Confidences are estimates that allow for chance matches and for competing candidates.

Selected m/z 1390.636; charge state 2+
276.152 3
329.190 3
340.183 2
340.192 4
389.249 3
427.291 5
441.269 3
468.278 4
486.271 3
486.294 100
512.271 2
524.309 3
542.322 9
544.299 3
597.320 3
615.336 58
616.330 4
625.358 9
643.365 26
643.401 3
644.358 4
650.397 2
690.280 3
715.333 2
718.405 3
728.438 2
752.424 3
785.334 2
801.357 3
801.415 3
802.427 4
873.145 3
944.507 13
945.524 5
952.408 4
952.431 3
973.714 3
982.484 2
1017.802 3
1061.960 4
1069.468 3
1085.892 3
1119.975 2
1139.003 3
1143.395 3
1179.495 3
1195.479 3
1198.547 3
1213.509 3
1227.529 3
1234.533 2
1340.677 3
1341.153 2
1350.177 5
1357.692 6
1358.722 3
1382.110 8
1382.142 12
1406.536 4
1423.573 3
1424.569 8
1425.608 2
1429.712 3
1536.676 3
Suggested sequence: LTVIDTPGFGDQINNENC[Trioxidation]WEPIEK, 90%
Share of listed intensity explained: 68% | Backbone bonds with an ion: 12 of 23 | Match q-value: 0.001 | Taxon: Homo sapiens | Order not shown by the fragments: L1-I4, P7-F9, G10-Q12, E16-N17, P21-I22, E23-K24
Interpreted peaks: 276.152 (y2+) | 340.183 (int EPI) | 427.291 (b4+) | 468.278 (y4-H2O+) | 486.294 (y4+) | 524.309 (b5-H2O+) | 542.322 (b5+) | 597.320 (y5-H2O+) | 615.336 (y5+) | 625.358 (b6-H2O+) | 643.365 (b6+) | 801.415 (y6+) | 944.507 (b9+) | 952.408 (y7+) | 1069.468 (y18++) | 1119.975 (y19++) | 1195.479 (y9+) | 1340.677 (b13-NH3+) | 1357.692 (b13+) | 1382.142 (prec-NH3++) | 1406.536 (y11-NH3+) | 1423.573 (y11+) | 1536.676 (y12+)

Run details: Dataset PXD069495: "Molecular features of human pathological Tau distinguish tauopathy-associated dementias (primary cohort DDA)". The sample analysed here came from Homo sapiens. The sample: material: cerebral cortex; clinical group: chronic traumatic encephalopathy; extract: sarkosyl-insoluble fraction. The peptides result from digestion with trypsin. Instrument | timsTOF Pro.